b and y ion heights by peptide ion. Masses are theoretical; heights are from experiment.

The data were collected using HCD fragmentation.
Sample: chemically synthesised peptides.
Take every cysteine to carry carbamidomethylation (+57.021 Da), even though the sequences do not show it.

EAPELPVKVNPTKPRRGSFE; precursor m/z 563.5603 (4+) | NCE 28
[148.060,2] "y1"
[201.087,5] "b2"
[463.253,2] "y12+++"
[505.951,6] "y13+++"
[538.974,3] "y14+++"
[539.301,3] "b10++"
[571.325,100] "y15+++"
[587.820,15] "y10++"
[609.020,43] "y16+++"
[644.841,14] "y11++"
[652.034,20] "y17+++"
[653.037,3] "b18+++"
[684.385,65] "y18+++"
[694.376,14] "y12++"
[708.064,1] "y19+++"
[758.423,13] "y13++"
[807.957,6] "y14++"
[856.484,17] "y15++"
[913.026,1] "y16++"

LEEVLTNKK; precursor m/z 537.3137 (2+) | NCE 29
[147.113,18] "y1"
[243.134,74] "b2"
[275.208,6] "y2"
[372.177,31] "b3"
[389.251,6] "y3"
[416.250,14] "y7++"
[471.245,7] "b4"
[480.772,31] "y8++"
[490.298,29] "y4"
[603.382,43] "y5"
[702.451,37] "y6"
[831.493,100] "y7"
[960.536,27] "y8"

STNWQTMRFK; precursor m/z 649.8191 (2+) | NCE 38
[147.113,23] "y1"
[189.087,24] "b2"
[294.181,12] "y2"
[303.130,13] "b3"
[450.282,17] "y3"
[489.209,7] "b4"
[498.758,8] "y7++"
[581.323,28] "y4"
[682.370,98] "y5"
[810.429,100] "y6"
[996.508,66] "y7"
[1110.551,35] "y8"

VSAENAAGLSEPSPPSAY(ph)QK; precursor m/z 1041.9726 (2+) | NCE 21
[147.113,2] "y1"
[275.171,3] "y2"
[501.230,2] "b5"
[518.201,12] "y3"
[572.267,8] "b6"
[589.238,3] "y4"
[643.305,15] "b7"
[700.326,3] "b8"
[773.323,2] "y6"
[813.410,25] "b9"
[848.883,9] "y16++"
[870.376,63] "y7"
[900.442,15] "b10"
[913.404,3] "y17++"
[948.922,9] "y18++"
[957.408,2] "y8"
[1029.485,37] "b11"
[1054.460,100] "y9"
[1183.503,11] "y10"
[1213.570,34] "b13"
[1270.535,43] "y11"
[1383.619,4] "y12"
[1440.641,32] "y13"
[1511.678,11] "y14"
[1565.744,8] "b17"
[1582.715,4] "y15"

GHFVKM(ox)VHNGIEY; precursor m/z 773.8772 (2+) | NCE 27
[182.081,3] "y1"
[195.088,100] "b2"
[311.124,6] "y2"
[342.156,74] "b3"
[441.224,26] "b4"
[476.745,5] "b8++"
[533.766,16] "b9++"
[553.769,4] "y9++"
[562.277,36] "b10++"
[569.319,8] "b5"
[595.272,4] "y5"
[618.819,60] "b11++"
[676.837,11] "y11++"
[683.340,75] "b12++"
[716.355,6] "b6"
[732.331,19] "y6"
[745.366,5] "y12++"
[815.423,11] "b7"
[952.482,13] "b8"
[1066.525,3] "b9"
[1106.530,18] "y9"
[1123.547,2] "b10"
[1205.598,15] "y10"
[1236.631,3] "b11"
[1352.667,19] "y11"

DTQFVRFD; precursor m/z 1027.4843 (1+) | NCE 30
[217.082,2] "b2"
[281.113,2] "y2"
[345.140,20] "b3"
[437.214,6] "y3"
[492.209,27] "b4"
[536.283,3] "y4"
[591.277,7] "b5"
[683.351,3] "y5"
[747.378,25] "b6"
[811.410,2] "y6"
[894.447,20] "b7"
[912.457,100] "y7"